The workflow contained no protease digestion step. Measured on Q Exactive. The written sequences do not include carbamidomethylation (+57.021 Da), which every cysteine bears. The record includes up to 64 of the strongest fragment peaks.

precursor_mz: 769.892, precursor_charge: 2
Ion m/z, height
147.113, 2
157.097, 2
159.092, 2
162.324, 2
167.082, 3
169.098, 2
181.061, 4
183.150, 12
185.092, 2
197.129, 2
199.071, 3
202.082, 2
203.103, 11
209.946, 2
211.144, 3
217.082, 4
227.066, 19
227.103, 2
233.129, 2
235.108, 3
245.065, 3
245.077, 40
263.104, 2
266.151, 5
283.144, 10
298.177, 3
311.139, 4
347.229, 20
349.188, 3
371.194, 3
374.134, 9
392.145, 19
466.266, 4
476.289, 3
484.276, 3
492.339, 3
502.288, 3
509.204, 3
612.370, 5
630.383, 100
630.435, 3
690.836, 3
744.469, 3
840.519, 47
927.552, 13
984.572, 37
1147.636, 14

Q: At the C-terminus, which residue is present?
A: Lysine, written K.

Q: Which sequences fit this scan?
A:
1. EDFYGSPIPSVSLK, firm, 99%

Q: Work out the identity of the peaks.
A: 147.113 is y1 | 347.229 is y3 | 630.383 is y6 | 840.519 is y8 | 927.552 is y9 | 984.572 is y10 | 1147.636 is y11 | 245.077 is b2 | 392.145 is b3 | 612.370 is y6-H2O | 484.276 is y10-NH3²⁺ | 227.066 is b2-H2O | 374.134 is b3-H2O | 217.082 is a2 | 157.097 is int SP-CO | 167.082 is int SP-H2O | 183.150 is int PI-CO | 185.092 is int SP | 211.144 is int PI | 235.108 is int DF-CO | 263.104 is int DF | 283.144 is int FY-CO | 298.177 is int SPI | 311.139 is int FY | 371.194 is int PSVS

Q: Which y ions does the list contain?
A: y1, y3, y6, y8, y9, y10 and y11.

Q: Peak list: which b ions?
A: b2 and b3.

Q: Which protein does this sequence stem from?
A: Adhesion G protein-coupled receptor E5 (Adgre5, Q9Z0M6, Mus musculus), residues 427 to 440.

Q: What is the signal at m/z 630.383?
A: You are looking at y6 at m/z 630.383, which corresponds to the last 6 residues (PSVSLK), charge 1+.